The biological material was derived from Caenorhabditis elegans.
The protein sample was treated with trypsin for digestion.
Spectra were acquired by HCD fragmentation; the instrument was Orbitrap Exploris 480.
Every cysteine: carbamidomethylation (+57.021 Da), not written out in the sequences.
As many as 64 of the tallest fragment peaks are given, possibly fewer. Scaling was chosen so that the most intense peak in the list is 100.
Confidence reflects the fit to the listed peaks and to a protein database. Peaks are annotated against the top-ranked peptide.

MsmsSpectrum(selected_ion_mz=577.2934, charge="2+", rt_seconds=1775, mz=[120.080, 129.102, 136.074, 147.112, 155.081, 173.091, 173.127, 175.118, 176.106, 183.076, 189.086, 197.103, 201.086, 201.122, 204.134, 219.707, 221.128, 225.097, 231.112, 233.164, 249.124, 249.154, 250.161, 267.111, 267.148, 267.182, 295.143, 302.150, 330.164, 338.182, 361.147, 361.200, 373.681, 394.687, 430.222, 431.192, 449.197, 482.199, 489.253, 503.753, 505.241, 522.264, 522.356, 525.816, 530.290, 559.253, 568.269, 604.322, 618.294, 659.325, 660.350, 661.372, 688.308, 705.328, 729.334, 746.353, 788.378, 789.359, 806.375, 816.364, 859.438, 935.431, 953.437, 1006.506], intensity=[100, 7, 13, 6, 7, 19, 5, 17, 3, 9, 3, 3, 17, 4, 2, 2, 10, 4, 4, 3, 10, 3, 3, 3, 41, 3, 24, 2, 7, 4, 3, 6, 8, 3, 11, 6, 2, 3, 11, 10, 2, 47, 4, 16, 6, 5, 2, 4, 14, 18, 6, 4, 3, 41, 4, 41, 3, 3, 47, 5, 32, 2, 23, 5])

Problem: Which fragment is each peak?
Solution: 175.118 (y1+ +R) | 338.182 (y2+ +Y) | 522.264 (y4+ +PS) | 659.325 (y5+ +H) | 330.164 (y5++) | 746.353 (y6+ +S) | 373.681 (y6++) | 859.438 (y7+ +I) | 430.222 (y7++) | 1006.506 (y8+ +F) | 503.753 (y8++) | 295.143 (b2+ +FF) | 505.241 (y4-NH3+) | 729.334 (y6-NH3+) | 267.148 (a2+) | 173.127 (IS-CO internal) | 197.103 (SH-CO internal) | 201.122 (IS internal) | 225.097 (SH internal) | 120.080 (Imm-F) | 136.074 (Imm-Y)

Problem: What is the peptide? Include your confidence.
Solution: FFISHPSYR (prob. 99%)

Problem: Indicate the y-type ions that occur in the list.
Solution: y1, y2, y4, y5, y6, y7 and y8.

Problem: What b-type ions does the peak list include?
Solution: b2.

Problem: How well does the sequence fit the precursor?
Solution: The mass error is +0.5 ppm, as the calculated m/z is 577.2931.